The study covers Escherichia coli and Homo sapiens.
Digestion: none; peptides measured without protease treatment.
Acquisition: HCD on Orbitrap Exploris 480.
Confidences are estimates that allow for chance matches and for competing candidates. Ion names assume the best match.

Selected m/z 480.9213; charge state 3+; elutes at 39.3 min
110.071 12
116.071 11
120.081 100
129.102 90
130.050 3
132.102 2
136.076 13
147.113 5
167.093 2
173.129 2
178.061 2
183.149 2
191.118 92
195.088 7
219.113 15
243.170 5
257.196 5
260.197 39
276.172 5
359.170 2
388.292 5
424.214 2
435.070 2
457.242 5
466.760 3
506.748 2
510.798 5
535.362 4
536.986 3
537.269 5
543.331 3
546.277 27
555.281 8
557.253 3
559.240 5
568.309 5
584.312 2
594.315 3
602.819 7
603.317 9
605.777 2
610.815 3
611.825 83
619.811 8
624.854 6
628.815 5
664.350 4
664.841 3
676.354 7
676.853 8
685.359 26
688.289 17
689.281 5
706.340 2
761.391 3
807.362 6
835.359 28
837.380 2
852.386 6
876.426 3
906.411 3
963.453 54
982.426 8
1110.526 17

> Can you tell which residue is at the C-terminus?
Leucine or isoleucine, i.e. L/I.

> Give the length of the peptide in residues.
The peptide is 12 residues long.

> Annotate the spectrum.
120.081 imm(F)
132.102 y1
191.118 a2
219.113 b2
243.170 y2-NH3
257.196 KK internal
260.197 y2
276.172 FK internal
359.170 SDR internal
388.292 y3
457.242 y11+++
510.798 y8++
535.362 y4
568.309 y9++
602.819 y10-H2O++
603.317 y10-NH3++
611.825 y10++
676.354 y11-H2O++
676.853 y11-H2O++ M+1
685.359 y11++

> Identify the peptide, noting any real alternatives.
AFSDRAEEFKKL - confident, 99%